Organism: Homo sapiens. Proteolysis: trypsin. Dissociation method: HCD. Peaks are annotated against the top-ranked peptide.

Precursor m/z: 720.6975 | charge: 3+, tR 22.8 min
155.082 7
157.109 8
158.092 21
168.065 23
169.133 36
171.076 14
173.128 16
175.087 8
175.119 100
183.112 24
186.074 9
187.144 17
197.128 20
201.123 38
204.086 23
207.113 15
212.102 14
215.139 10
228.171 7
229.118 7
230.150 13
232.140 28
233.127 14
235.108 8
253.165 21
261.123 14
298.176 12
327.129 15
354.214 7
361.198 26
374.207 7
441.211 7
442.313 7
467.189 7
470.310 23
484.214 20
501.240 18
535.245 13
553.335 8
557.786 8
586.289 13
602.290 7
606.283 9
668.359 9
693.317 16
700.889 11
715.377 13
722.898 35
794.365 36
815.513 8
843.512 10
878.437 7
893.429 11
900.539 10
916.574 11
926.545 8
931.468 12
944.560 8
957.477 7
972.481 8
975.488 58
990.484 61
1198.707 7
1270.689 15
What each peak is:
y1-H2O: 157.109
y1-NH3: 158.092
y1: 175.119
a2: 201.123
b2: 229.118
y2: 232.140
int. PVT: 298.176
y5: 535.245
b5-H2O: 553.335
y6: 606.283
b6-H2O: 668.359
y7: 693.317
y8: 794.365
y9: 893.429
y19-H2O++: 957.477
y10-H2O: 972.481
y10: 990.484
Matches:
1) EVTKLDN(deam)GQALPVTSASSEGR (likely)
2) EVTKLDNGQ(deam)ALPVTSASSEGR (long shot)
These differ only in where the modification sits.
Protein: Solute carrier family 13 member 2 (SLC13A2, Q13183)
Position in protein: 187-207
Organism: Homo sapiens